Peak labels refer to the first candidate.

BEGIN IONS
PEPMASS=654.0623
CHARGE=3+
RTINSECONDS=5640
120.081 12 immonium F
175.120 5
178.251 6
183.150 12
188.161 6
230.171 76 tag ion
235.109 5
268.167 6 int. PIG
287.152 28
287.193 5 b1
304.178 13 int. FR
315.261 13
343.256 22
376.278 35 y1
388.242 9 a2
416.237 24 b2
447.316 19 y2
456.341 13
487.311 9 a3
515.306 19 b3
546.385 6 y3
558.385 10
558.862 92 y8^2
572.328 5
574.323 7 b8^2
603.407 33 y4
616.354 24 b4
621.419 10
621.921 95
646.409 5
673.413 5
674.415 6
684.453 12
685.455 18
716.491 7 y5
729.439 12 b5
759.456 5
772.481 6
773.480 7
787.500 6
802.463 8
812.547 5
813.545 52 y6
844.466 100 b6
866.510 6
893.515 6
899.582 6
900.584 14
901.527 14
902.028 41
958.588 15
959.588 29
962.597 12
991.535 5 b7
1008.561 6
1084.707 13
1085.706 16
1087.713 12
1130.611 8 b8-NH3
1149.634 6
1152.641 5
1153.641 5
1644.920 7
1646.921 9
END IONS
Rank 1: [+229.1629]-GEVTLDFRPIGVAK[+229.1629]
ID confidence: 99%
Could also be: none in contention
Mods: a TMT 6/10/11-plex tag on the N-terminus and a TMT 6/10/11-plex tag on K14
Theoretical neutral mass: 1959.1559 Da
Precursor mass error: +4.7 ppm
Bond coverage: 13 of 13
Source protein: L-aspartate oxidase (Dhaf_0157, B8FZE2)
Position in protein: 302-315
Species: Desulfitobacterium hafniense
Precursor neutral mass: 1959.165 Da

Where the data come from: The sample derives from Desulfitobacterium hafniense DCB-2. Proteolysis was carried out with trypsin. For these measurements the instrument was Orbitrap Fusion Lumos and fragmentation was done by HCD.